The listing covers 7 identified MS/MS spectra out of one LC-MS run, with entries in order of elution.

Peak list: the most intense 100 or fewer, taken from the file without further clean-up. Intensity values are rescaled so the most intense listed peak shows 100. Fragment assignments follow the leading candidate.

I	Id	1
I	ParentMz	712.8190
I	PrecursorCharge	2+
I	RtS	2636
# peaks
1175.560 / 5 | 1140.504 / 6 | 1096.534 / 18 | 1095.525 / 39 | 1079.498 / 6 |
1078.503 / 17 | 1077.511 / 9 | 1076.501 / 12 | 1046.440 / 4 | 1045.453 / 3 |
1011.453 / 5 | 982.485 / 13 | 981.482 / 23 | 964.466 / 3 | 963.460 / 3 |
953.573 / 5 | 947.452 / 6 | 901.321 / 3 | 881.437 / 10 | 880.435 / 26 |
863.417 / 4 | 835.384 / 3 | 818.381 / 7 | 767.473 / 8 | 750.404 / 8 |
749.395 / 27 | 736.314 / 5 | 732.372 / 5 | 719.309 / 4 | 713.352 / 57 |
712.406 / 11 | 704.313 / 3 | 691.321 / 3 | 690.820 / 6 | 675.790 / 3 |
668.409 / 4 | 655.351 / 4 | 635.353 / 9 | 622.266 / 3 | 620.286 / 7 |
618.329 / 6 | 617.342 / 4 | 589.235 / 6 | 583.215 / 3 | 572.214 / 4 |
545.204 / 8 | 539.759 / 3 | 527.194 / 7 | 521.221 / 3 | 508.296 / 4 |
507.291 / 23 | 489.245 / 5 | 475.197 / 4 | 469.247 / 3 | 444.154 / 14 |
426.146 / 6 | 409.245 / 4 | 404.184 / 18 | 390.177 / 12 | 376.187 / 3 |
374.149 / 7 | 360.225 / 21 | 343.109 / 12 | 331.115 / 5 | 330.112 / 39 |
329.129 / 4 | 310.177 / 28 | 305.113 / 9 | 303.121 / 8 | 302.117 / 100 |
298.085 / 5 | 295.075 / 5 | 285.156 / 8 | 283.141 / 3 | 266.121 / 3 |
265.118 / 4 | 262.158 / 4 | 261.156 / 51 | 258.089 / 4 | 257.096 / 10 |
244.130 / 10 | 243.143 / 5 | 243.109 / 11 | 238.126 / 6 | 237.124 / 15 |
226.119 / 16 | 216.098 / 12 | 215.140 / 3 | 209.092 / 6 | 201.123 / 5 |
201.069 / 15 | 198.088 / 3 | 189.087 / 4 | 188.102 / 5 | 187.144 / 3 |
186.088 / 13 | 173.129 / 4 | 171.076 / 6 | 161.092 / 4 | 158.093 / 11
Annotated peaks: 188.10 is int(NT-CO), 198.09 is int(NT-H2O), 216.10 is int(NT), 243.11 is int(NQ), 243.14 is y2-H2O, 244.13 is y2-NH3, 261.16 is y2, 262.16 is y2 isotope, 302.12 is a2, 303.12 is a2 isotope, 330.11 is b2, 331.12 is b2 isotope, 343.11 is int(C[+125.0477]N), 360.23 is y3, 374.15 is int(MNQ), 390.18 is int(NQF), 426.15 is b3-H2O, 444.15 is b3, 475.20 is int(TMNQ), 489.25 is int(NQFV), 507.29 is y4, 508.30 is y4 isotope, 521.22 is int(MNQF), 527.19 is b4-H2O, 539.76 is y9-NH3++, 545.20 is b4, 618.33 is y5-NH3, 635.35 is y5, 732.37 is y6-NH3, 749.40 is y6, 750.40 is y6 isotope, 880.44 is y7, 881.44 is y7 isotope, 901.32 is b7-NH3, 981.48 is y8, 982.49 is y8 isotope, 1078.50 is y9-NH3, 1079.50 is y9-NH3 isotope, 1095.53 is y9, 1096.53 is y9 isotope
Likeliest peptide: TC[+125.0477]NTMNQFVNK (90%)
Protein match: COP9 signalosome complex subunit 6 (COPS6, Q7L5N1)
Location: 298-308

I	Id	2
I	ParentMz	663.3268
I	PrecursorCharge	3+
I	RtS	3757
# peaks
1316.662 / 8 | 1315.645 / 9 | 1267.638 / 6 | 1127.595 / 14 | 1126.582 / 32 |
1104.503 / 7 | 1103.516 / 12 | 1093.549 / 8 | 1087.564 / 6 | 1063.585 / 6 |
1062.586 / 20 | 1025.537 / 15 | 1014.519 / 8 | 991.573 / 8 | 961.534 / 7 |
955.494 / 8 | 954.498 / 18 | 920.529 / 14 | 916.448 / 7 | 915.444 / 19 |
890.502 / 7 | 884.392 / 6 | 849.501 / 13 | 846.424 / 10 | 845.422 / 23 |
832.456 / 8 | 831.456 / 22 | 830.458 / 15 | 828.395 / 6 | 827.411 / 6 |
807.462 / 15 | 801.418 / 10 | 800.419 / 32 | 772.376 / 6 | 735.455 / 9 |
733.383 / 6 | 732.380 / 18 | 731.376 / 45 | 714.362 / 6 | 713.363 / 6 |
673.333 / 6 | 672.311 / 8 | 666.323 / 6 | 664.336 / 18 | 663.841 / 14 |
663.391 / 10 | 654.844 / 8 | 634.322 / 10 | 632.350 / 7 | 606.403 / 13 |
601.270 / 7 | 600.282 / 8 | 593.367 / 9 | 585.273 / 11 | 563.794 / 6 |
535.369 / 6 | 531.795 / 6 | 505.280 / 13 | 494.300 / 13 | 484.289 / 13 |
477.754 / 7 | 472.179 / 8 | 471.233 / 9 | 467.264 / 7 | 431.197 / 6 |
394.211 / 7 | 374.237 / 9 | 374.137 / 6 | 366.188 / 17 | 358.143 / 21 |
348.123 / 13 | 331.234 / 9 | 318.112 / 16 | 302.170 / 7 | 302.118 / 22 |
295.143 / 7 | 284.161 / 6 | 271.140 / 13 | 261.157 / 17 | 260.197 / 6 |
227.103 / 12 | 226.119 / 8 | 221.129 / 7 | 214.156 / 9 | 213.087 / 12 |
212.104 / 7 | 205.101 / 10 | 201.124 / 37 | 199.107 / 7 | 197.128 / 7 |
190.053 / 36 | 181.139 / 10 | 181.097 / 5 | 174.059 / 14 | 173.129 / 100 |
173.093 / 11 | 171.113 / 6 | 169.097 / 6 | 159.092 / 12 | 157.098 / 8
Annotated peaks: 190.05 is b1, 261.16 is y2, 318.11 is b2, 358.14 is int(PME), 366.19 is y6++, 374.24 is y3, 431.20 is b3, 471.23 is y8-NH3++, 484.29 is int(QLK[+114.0429]), 505.28 is y4, 585.27 is int(PMEIN), 600.28 is int(K[+114.0429]PME), 634.32 is y5, 673.33 is b4, 713.36 is y6-H2O, 731.38 is y6, 732.38 is y6 isotope, 733.38 is y6 2nd isotope, 827.41 is y7-H2O, 828.40 is y7-NH3, 845.42 is y7, 846.42 is y7 isotope, 884.39 is b6-NH3, 1087.56 is y9, 1315.65 is y11
Likeliest peptide: [+42.0106]-M[+15.9949]QLK[+114.0429]PMEINPEMLNK (90%) or [+42.0106]-MQLK[+114.0429]PM[+15.9949]EINPEMLNK (5%)
Modified residues: acetylation on the N-terminus, oxidation on M1 and a diglycine remnant of ubiquitin on K4
Share of listed intensity explained: 27%
Cleavages seen: 11 of 14
Protein match: Ubiquitin carboxyl-terminal hydrolase isozyme L1 (UCHL1, P09936)
Location: 1-15
Probably co-isolated: TVTAM[+15.9949]DVVYALK (2+, m/z 663.85): 201.12 is b2, 260.20 is y2, 302.17 is b3, 331.23 is y3, 494.30 is y4, 593.37 is y5, 807.46 is y7, 954.50 is y8, 1025.54 is y9, 1126.58 is y10

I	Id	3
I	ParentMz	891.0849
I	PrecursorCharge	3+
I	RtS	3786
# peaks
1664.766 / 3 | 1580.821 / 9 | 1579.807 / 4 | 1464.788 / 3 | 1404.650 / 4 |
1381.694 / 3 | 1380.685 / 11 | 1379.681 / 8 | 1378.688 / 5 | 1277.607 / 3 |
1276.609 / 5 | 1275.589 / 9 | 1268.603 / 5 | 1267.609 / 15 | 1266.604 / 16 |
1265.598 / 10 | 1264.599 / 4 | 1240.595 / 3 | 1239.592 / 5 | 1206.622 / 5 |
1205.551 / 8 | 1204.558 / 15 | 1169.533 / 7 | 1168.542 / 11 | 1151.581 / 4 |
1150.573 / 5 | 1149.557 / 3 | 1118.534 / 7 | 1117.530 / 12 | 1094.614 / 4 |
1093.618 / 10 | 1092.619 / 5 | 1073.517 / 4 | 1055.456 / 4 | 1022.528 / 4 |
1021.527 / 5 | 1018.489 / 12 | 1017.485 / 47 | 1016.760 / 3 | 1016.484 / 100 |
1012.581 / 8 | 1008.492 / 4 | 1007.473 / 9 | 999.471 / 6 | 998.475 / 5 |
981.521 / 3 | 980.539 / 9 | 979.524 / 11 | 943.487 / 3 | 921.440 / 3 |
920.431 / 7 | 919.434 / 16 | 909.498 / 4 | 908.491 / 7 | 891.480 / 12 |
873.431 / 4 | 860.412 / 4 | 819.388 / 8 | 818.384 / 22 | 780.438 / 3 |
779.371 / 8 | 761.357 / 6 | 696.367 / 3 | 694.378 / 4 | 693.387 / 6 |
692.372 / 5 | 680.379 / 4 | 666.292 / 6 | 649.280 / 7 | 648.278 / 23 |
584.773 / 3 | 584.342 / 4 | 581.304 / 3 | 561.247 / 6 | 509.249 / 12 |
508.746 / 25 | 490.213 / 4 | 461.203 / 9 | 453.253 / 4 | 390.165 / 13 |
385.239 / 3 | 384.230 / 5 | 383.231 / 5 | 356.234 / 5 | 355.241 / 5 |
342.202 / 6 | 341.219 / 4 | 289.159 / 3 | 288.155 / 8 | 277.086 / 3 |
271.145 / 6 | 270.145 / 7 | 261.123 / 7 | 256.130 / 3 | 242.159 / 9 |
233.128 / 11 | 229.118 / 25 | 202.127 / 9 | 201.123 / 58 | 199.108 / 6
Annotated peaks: 199.11 is int(TP), 201.12 is a2, 202.13 is a2 isotope, 229.12 is b2, 233.13 is int(PY-CO), 256.13 is int(PTG), 261.12 is int(PY), 277.09 is int(EM[+15.9949]), 342.20 is b3, 390.17 is int(PYE), 461.20 is int(PYEA), 490.21 is y3, 508.75 is y9++, 509.25 is y9++ isotope, 561.25 is y4, 584.34 is b4, 648.28 is y5, 649.28 is int(PYEAST), 666.29 is int(K[+114.0429]EM[+15.9949]F), 696.37 is b5-NH3, 761.36 is y6, 818.38 is y7, 819.39 is y7 isotope, 860.41 is b6, 919.43 is y8, 920.43 is y8 isotope, 921.44 is y8 2nd isotope, 943.49 is b7-CH4SO, 998.48 is y9-H2O, 999.47 is y9-NH3, 1007.47 is b7, 1016.48 is y9, 1017.49 is y9 isotope, 1018.49 is y9 2nd isotope, 1117.53 is y10, 1118.53 is y10 isotope, 1204.56 is y11, 1205.55 is y11 isotope, 1275.59 is y12, 1404.65 is y13, 1664.77 is y15
Likeliest peptide: DILK[+114.0429]EM[+15.9949]FPYEASTPTGISASC[+125.0477]R (90%)
Protein match: Lamina-associated polypeptide 2, isoforms beta/gamma (TMPO, P42167)
Location: 343-364

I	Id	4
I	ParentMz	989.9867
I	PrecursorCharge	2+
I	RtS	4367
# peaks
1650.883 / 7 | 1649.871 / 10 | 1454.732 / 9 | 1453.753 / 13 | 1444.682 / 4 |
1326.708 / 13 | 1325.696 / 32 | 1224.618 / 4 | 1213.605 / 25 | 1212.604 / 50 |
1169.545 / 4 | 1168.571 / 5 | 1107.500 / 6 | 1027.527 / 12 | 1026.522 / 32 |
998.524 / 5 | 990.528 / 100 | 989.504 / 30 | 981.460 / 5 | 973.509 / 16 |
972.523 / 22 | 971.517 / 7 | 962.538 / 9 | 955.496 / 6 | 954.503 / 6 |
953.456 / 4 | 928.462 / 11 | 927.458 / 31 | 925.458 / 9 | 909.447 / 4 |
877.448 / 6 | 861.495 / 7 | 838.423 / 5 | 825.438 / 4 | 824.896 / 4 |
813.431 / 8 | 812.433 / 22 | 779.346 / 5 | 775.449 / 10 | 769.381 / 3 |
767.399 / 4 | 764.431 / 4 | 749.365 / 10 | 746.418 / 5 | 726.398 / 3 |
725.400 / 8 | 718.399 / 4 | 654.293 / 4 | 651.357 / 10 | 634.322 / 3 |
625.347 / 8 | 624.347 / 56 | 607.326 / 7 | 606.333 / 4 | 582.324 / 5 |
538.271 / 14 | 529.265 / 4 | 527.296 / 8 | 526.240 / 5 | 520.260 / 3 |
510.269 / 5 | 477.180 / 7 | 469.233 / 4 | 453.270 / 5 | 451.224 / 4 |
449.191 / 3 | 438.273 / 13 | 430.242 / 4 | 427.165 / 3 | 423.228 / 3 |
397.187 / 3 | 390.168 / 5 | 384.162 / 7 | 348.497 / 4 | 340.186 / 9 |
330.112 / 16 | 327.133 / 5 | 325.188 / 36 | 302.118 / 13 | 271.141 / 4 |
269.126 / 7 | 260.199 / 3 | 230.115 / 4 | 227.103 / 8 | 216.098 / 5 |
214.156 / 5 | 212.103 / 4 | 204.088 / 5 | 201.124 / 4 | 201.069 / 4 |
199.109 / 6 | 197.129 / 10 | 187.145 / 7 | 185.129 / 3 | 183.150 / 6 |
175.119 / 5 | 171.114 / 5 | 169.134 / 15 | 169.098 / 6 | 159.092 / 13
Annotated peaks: 159.09 is immonium W, 169.13 is int(PV-CO), 171.11 is int(TP-CO), 175.12 is y1, 197.13 is int(PV), 199.11 is int(TP), 302.12 is a2, 325.19 is int(PVQ), 330.11 is b2, 427.17 is b3, 430.24 is y4, 438.27 is int(PVQL), 510.27 is y5-NH3, 526.24 is b4, 527.30 is y5, 606.33 is y6-H2O, 607.33 is y6-NH3, 624.35 is y6, 625.35 is y6 isotope, 654.29 is b5, 725.40 is y7, 726.40 is y7 isotope, 749.37 is b6-H2O, 812.43 is y8, 813.43 is y8 isotope, 825.44 is y15++, 909.45 is y9-H2O, 925.46 is a7, 927.46 is y9, 928.46 is y9 isotope, 953.46 is b7, 1026.52 is y10, 1027.53 is y10 isotope, 1212.60 is y11, 1213.61 is y11 isotope, 1325.70 is y12, 1326.71 is y12 isotope, 1453.75 is y13, 1649.87 is y15, 1650.88 is y15 isotope
Likeliest peptide: TC[+125.0477]PVQLWVDSTPPPGTR (90%)
Protein match: Cellular tumor antigen p53 (TP53, P04637)
Location: 140-156

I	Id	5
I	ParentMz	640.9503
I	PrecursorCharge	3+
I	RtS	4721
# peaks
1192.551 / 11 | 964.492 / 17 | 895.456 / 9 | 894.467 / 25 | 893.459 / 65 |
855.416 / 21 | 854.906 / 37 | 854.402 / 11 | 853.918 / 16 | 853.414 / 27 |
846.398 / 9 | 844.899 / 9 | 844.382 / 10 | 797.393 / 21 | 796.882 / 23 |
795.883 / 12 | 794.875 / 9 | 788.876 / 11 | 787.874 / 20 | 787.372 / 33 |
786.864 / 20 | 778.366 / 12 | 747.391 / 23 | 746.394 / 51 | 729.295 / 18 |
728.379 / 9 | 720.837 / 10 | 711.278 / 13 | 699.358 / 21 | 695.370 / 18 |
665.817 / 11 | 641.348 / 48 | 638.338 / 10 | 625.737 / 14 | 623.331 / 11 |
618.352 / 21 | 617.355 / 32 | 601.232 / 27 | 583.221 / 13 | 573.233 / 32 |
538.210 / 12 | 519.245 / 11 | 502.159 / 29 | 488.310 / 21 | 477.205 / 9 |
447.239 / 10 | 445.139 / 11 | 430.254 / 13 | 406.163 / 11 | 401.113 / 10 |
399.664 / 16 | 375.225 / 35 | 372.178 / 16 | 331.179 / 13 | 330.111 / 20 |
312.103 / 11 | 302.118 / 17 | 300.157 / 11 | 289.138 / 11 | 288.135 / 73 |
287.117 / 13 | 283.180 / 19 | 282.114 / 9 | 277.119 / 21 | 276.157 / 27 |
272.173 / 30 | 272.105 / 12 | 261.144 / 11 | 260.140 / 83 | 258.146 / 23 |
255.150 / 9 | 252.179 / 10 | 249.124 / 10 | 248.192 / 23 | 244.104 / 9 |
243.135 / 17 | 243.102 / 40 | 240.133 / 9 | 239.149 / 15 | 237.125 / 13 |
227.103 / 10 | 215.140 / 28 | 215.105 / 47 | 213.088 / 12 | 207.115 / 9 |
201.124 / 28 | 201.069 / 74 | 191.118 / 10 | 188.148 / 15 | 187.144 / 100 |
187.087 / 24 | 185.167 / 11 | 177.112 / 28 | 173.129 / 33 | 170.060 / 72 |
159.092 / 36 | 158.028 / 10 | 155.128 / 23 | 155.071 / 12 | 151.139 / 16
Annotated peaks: 258.15 is y2-H2O, 276.16 is y2, 302.12 is a2, 312.10 is b2-H2O, 330.11 is b2, 372.18 is int(EEL), 375.23 is y3, 401.11 is int(C[+125.0477]DG), 406.16 is int(FEE), 445.14 is b3, 447.24 is y7++, 488.31 is y4, 502.16 is b4, 519.25 is int(FEEL), 573.23 is a5, 583.22 is b5-H2O, 601.23 is b5, 617.36 is y5, 711.28 is b6-H2O, 728.38 is y6-H2O, 729.30 is b6, 746.39 is y6, 747.39 is y6 isotope, 787.37 is y13-H2O++, 787.87 is y13-H2O++ isotope, 893.46 is y7, 894.47 is y7 isotope, 964.49 is y8, 1192.55 is y9
Likeliest peptide: TC[+125.0477]DGVQC[+125.0477]AFEELVEK (90%)
Protein match: Ras-related protein Rab-18 (RAB18, Q9NP72)
Location: 154-168

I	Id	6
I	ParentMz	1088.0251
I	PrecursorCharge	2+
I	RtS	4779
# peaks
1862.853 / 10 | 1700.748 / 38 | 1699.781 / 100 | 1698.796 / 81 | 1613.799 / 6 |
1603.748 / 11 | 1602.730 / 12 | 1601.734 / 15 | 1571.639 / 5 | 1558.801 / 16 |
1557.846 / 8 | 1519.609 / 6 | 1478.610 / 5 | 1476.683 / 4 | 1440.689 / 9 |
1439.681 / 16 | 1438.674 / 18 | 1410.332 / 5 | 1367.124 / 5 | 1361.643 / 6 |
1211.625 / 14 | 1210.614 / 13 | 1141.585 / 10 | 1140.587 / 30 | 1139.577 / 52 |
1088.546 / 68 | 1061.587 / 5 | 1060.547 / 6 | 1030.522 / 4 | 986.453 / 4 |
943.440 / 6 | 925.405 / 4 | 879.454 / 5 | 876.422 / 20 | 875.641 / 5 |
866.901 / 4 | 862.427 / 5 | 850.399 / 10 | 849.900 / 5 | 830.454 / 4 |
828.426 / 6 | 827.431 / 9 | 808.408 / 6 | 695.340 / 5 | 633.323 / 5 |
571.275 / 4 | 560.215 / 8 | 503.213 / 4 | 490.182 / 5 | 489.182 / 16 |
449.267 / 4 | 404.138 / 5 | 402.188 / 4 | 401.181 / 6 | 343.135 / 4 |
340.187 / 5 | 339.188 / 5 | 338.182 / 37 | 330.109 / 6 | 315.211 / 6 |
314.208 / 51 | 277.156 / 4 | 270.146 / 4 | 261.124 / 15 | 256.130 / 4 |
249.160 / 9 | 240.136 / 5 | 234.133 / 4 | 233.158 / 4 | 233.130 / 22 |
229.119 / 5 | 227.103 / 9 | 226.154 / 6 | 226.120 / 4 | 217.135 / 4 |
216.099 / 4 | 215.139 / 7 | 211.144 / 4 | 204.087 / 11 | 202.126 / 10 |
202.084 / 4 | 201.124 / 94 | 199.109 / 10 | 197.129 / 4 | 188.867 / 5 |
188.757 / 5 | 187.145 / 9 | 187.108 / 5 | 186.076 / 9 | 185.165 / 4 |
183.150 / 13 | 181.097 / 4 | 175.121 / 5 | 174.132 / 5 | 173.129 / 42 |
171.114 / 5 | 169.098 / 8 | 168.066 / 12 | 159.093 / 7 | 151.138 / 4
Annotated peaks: 169.10 is int(AP), 173.13 is a2, 174.13 is a2 isotope, 175.12 is y1, 201.12 is b2, 202.13 is b2 isotope, 229.12 is int(LD), 233.13 is int(YP-CO), 234.13 is int(YP-CO) isotope, 249.16 is int(LY-CO), 261.12 is int(YP), 277.16 is int(LY), 314.21 is b3, 315.21 is b3 isotope, 338.18 is y2, 339.19 is y2 isotope, 489.18 is int(PYC[+125.0477]), 490.18 is int(PYC[+125.0477]) isotope, 560.22 is int(PYC[+125.0477]A), 695.34 is y5, 849.90 is y13++, 862.43 is y7-NH3, 879.45 is y7, 1139.58 is y9, 1140.59 is y9 isotope, 1141.59 is y9 2nd isotope, 1210.61 is y10, 1211.63 is y10 isotope, 1438.67 is y11, 1439.68 is y11 isotope, 1440.69 is y11 2nd isotope, 1601.73 is y12, 1602.73 is y12 isotope, 1603.75 is y12 2nd isotope, 1698.80 is y13
Likeliest peptide: TVLYPYC[+125.0477]APYALELDYR (90%)
Protein match: 2',5'-phosphodiesterase 12 (PDE12, Q6L8Q7)
Location: 315-331

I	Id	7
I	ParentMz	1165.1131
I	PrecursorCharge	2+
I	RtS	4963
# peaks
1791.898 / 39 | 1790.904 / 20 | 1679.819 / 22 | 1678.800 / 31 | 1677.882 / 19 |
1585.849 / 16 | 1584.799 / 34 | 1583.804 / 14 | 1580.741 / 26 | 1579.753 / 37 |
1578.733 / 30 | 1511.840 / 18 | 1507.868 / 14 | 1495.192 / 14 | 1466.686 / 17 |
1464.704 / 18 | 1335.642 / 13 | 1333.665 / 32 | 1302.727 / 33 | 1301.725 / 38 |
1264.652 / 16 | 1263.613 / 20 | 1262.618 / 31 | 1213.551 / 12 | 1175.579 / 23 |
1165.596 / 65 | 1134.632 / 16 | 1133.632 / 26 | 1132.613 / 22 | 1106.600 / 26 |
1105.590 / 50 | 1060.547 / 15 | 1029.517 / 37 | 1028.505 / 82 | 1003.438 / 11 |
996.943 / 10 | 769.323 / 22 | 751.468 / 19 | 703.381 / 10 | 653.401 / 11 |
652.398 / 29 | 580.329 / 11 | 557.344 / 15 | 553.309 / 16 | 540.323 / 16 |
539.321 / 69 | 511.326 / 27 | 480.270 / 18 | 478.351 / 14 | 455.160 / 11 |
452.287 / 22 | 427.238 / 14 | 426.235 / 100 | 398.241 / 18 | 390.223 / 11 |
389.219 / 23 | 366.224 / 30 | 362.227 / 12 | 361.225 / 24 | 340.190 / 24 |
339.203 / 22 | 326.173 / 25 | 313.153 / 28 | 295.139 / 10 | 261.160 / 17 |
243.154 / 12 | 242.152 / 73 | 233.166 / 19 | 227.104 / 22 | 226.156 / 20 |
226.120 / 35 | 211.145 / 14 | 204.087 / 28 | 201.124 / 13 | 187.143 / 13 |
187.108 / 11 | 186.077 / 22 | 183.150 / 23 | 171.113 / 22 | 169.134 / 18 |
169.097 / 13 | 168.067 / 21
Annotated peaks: 295.14 is b3-H2O, 313.15 is b3, 339.20 is int(PQL), 398.24 is a4, 426.24 is b4, 427.24 is b4 isotope, 452.29 is int(PQLI), 455.16 is int(PEC[+125.0477]), 511.33 is a5, 539.32 is b5, 540.32 is b5 isotope, 652.40 is b6, 653.40 is b6 isotope, 751.47 is b7, 1028.51 is y9, 1029.52 is y9 isotope, 1175.58 is y10, 1262.62 is y11, 1263.61 is y11 isotope, 1333.67 is y12, 1464.70 is y13, 1578.73 is y14, 1790.90 is y16, 1791.90 is y16 isotope
Likeliest peptide: SPQLILVNMASFPEC[+125.0477]TAAAIK (90%)
Protein match: Ribosome-recycling factor, mitochondrial (MRRF, Q96E11)
Location: 140-160

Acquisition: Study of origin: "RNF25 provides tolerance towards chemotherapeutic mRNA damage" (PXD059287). The origin of the sample is Homo sapiens. Sample conditions: strain: HAP1; material: cells; dose: 5 µM; time: 4 hours; extract: diGly (ubiquitin remnant) peptide enrichment. Proteins were subjected to digestion with trypsin. Peptides were fragmented with HCD and the spectra were recorded on Q Exactive Plus.